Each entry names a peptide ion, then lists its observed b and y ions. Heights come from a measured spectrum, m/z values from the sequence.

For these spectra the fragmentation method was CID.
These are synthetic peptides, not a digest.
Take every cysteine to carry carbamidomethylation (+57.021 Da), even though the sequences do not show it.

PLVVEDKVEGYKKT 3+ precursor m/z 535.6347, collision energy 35
211.144 120 b2+
248.160 20 y2+
310.213 60 b3+
409.281 20 b4+
412.729 60 y7++
440.761 30 b8++
476.777 140 y8++
505.282 50 b9++
539.319 10 y4+
596.340 60 y5+
598.812 60 y10++
615.324 10 b11++
648.346 360 y11++
653.350 40 b6+
679.372 40 b12++
697.880 999 y12++
725.383 50 y6+
743.419 100 b13++
754.422 190 y13++
781.445 30 b7+
824.451 30 y7+
952.546 20 y8+

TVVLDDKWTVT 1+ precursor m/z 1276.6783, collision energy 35
634.356 10 y5+
643.330 20 b6+
749.383 20 y6+
771.425 40 b7+
957.504 270 b8+
977.494 20 y8+
1058.552 160 b9+
1076.562 10 y9+
1157.620 999 b10+

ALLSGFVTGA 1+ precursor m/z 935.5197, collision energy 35
298.213 10 b3+
442.266 20 b5+
494.261 30 y5+
551.282 60 y6+
589.334 320 b6+
638.314 100 y7+
688.403 999 b7+
751.398 180 y8+
789.451 829 b8+
846.472 669 b9+
864.483 220 y9+